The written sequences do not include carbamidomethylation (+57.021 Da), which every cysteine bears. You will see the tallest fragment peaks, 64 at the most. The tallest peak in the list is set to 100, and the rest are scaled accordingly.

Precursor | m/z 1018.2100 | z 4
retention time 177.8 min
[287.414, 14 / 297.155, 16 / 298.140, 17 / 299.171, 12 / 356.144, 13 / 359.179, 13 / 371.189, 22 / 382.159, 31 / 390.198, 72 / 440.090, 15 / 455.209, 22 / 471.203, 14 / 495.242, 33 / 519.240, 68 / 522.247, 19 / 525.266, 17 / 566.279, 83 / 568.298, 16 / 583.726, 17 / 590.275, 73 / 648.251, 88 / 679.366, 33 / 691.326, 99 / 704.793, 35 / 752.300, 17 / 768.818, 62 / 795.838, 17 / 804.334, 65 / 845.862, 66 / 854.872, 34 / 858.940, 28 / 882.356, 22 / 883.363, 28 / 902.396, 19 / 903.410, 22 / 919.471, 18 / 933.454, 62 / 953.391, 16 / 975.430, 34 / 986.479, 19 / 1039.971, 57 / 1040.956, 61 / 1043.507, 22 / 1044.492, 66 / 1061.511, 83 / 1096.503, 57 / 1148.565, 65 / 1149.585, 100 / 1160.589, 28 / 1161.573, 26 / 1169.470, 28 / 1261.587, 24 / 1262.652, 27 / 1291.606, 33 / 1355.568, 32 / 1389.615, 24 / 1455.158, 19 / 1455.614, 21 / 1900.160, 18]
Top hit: MEENHHSTAEELQATLQELSDQQQMVQELTAENEK via the M+1 peak, probability 55%; else MEENHHSTAEELQATLQELSDQ(+0.98)QQMVQELTAENEK, probability 10%; else MEENHHSTAEELQATLQELSDQQ(+0.98)QMVQELTAENEK, probability 10%; else MEENHHSTAEELQATLQELSDQQQ(+0.98)MVQELTAENEK, probability 10%
Source protein: Cytospin-B (SPECC1, Q5M775)
Protein positions: 380-414
Protein's organism: Homo sapiens
Fragment ions, assuming the first:
| m/z | ion |
|---|---|
| 371.189 | int. ELQ |
| 390.198 | y3 |
| 519.240 | y4 |
| 522.247 | y9-H2O²⁺ |
| 583.726 | b10²⁺ |
| 590.275 | y5 |
| 648.251 | b11²⁺ |
| 691.326 | y6 |
| 704.793 | b12²⁺ |
| 768.818 | b13²⁺ |
| 795.838 | b14-NH3²⁺ |
| 804.334 | b14²⁺ |
| 845.862 | b15-H2O²⁺ |
| 854.872 | b15²⁺ |
| 902.396 | b16-H2O²⁺ |
| 933.454 | y8 |
| 975.430 | b17²⁺ |
| 1039.971 | b18²⁺ |
| 1043.507 | y9-H2O |
| 1044.492 | y9-NH3 |
| 1061.511 | y9 |
| 1096.503 | b19²⁺ |
| 1160.589 | y10 |
| 1291.606 | y11 |
| 1389.615 | b24²⁺ |
| 1455.158 | b25²⁺ |

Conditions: The origin of the sample is Homo sapiens. Enzymatic digestion was performed using trypsin. Method used for fragmentation: HCD.